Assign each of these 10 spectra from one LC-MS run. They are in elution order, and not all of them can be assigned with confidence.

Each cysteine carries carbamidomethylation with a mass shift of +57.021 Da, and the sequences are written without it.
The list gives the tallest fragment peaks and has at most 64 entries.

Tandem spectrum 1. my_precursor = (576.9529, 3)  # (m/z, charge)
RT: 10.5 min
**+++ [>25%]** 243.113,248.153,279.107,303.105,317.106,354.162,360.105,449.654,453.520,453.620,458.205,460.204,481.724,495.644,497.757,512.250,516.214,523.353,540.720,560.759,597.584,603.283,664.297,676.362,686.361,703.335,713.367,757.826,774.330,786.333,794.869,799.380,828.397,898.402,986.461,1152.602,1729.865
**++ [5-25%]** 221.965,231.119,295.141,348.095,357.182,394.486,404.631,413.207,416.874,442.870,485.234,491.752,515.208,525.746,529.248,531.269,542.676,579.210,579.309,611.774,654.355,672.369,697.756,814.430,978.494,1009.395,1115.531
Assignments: y7 672.369; y9 814.430; b7 713.367; b7^2+ 357.182; b8 828.397; b9^2+ 458.205; b10 986.461; b11^2+ 529.248; y7-H2O 654.355; b9-NH3 898.402
Possible peptides:
1. RAVEAGEDSAAGPGKGEK, 0.90
Precursor error: -4.0 ppm
Neutral mass: 1727.837 Da
Order not fixed by the main ion series: R1-E7, G12-K18

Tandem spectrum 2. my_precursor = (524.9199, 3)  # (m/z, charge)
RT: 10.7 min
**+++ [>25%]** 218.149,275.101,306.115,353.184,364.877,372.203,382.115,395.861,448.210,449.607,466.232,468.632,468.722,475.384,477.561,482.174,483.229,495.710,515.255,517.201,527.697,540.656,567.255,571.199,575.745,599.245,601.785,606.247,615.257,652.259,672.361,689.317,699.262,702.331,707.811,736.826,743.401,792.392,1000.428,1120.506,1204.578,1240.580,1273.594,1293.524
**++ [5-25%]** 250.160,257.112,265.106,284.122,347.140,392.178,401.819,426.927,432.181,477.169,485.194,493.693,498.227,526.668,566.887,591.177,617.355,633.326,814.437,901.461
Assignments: y7 672.361; y8 743.401; y8^2+ 372.203; y9 814.437; y10 901.461; y13^2+ 601.785; y14 1273.594; b14 1240.580; b4-H2O 353.184
Possible peptides:
1. AVEAGEDSAAGPGKGEK, 0.90
Precursor error: -3.1 ppm
Neutral mass: 1571.738 Da
Order not fixed by the main ion series: A1-E3, G5-D7, G11-K14, G15-K17

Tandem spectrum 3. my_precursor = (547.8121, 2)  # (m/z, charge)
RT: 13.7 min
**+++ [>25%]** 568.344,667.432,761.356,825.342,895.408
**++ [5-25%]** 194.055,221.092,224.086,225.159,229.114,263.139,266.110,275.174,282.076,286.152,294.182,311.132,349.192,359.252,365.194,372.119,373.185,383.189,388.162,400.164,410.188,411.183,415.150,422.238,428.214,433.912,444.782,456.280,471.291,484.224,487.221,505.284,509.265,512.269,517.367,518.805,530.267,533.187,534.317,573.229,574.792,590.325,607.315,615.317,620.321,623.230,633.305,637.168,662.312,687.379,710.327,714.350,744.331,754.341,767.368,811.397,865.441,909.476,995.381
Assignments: y2 275.174; y4 471.291; y5 568.344; b4 428.214; b3-H2O 311.132; b4-NH3 411.183; b5-H2O 509.265; b6-NH3 607.315
Possible peptides:
1. QAEVVPPVQK, 0.90
Precursor error: -3.2 ppm
Neutral mass: 1093.610 Da
Order not fixed by the main ion series: Q1-V4, P7-V8, Q9-K10

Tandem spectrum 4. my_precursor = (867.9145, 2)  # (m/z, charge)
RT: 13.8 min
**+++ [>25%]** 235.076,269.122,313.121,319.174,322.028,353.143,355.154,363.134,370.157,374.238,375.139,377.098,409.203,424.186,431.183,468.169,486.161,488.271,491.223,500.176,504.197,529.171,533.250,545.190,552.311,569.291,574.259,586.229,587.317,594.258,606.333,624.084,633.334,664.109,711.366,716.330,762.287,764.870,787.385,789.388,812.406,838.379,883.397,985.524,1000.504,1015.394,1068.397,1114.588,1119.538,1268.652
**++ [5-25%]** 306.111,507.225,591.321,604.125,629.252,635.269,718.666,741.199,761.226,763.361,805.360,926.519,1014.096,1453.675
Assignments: y6 587.317; y8 787.385; y10 1000.504; b2 235.076; b3 363.134
Possible peptides:
1. SM(+15.99)QGTTINVAEPSANAK, 0.40
Neutral mass: 1733.814 Da

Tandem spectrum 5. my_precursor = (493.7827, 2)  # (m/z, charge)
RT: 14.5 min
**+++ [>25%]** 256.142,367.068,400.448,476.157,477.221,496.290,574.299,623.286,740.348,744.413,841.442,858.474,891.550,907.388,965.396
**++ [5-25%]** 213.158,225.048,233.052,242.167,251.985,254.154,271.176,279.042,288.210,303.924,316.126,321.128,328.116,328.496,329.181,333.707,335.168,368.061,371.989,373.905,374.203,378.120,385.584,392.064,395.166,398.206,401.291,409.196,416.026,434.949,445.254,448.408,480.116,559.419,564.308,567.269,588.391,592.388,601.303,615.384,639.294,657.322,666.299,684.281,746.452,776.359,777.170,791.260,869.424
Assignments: y3 401.291; y5 615.384; y6 744.413; y7 858.474; y2-NH3 271.176; y7-NH3 841.442
Possible peptides:
1. KNEVDLLR, 0.90
Precursor error: -4.9 ppm
Neutral mass: 985.551 Da
Order not fixed by the main ion series: V4-D5, L6-R8

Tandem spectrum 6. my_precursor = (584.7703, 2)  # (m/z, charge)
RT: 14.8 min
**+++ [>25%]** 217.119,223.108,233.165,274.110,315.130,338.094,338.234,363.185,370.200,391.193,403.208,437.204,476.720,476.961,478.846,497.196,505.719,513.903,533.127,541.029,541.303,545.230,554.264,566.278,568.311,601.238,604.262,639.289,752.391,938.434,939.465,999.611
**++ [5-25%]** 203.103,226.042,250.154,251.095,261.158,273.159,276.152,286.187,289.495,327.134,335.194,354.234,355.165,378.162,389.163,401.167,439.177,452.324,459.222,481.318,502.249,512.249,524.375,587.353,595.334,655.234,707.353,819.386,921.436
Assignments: y2 276.152; y3 363.185; y5 639.289; y8 938.434; a2 203.103
Possible peptides:
1. TEGELFESEK, 0.80
Neutral mass: 1167.526 Da

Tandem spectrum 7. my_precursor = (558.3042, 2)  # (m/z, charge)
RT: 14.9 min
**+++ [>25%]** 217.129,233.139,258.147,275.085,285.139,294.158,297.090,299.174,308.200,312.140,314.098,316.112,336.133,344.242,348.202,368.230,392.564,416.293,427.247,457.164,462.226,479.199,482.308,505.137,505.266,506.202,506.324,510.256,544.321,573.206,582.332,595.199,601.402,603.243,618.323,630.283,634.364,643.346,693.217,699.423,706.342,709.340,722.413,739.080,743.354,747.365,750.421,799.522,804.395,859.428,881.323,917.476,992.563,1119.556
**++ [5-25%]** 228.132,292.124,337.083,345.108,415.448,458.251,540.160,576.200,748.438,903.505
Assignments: y5 618.323; y6 747.365; y7 804.395; y8 917.476
Possible peptides:
1. VVIGESDLQR, 0.85
Precursor error: -3.9 ppm
Neutral mass: 1114.594 Da
Order not fixed by the main ion series: S6-R10

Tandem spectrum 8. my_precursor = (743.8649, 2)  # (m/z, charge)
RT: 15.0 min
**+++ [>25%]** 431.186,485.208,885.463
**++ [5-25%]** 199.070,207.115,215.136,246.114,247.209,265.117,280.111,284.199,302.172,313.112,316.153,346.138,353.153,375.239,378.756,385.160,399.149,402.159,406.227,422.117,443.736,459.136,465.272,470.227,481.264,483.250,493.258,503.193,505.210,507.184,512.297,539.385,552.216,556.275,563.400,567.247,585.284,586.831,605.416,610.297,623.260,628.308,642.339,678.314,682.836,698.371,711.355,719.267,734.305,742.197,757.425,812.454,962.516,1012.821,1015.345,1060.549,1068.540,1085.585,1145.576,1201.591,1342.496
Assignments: y3 375.239; y4 512.297; y7 885.463; y9 1085.585; b4 402.159; y9-NH3 1068.540; b2-NH3 199.070; b5-H2O 485.208; internal DTV 316.153; internal PFEHVT 711.355
Possible peptides:
1. NTADTVPFEHVTR, 0.90
Precursor error: -4.0 ppm
Neutral mass: 1485.715 Da
Order not fixed by the main ion series: N1-D4, T5-V6, P7-E9, V11-R13

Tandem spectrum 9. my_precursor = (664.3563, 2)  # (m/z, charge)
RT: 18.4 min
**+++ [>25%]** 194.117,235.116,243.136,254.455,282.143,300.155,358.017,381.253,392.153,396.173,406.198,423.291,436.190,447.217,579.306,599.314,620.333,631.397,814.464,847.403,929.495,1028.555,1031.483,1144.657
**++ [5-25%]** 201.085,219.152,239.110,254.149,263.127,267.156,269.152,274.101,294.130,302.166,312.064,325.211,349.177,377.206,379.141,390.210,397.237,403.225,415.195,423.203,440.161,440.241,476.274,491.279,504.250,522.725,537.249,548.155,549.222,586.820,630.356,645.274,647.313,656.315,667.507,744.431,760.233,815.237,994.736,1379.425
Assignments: y3 377.206; y4 476.274; y8 814.464; y9 929.495; y10 1028.555; b2 201.085; b3 300.155; b3-H2O 282.143
Possible peptides:
1. (+42.01)-GTVVDAPAVVTEK, 0.99
Precursor error: -3.8 ppm
Neutral mass: 1326.698 Da
Order not fixed by the main ion series: G1-T2, A6-V9, T11-K13

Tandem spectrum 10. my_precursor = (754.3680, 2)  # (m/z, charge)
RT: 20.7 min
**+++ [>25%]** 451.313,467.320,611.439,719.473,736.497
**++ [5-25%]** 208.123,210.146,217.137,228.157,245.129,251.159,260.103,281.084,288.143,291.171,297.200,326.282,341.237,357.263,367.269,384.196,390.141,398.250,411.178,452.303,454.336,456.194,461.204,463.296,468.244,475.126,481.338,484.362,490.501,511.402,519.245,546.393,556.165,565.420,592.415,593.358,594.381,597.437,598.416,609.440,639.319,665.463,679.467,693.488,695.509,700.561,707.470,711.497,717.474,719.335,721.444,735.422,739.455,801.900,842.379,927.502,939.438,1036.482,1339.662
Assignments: y8 842.379; y9 939.438; y10 1036.482
Possible peptides:
1. VIAGMPPDFGFGSGR, 0.60
Neutral mass: 1506.721 Da

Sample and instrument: The sample was obtained from Triticum aestivum. Water-soluble root proteins separated by SDS-PAGE; immunoreactive bands excised, reduced (DTT), alkylated, in-gel trypsin digested, RP-SPE cleaned; nanoElute C18 40 cm nano-LC on timsTOF Pro, positive mode data-dependent MS/MS. Conditions of this sample: strain: Kazanskaya Yubileinaya; material: root tips; extract: water-soluble proteins, in-gel trypsin digest of excised gel band. Protease: trypsin. The mass spectrometer used for acquisition was timsTOF Pro 2.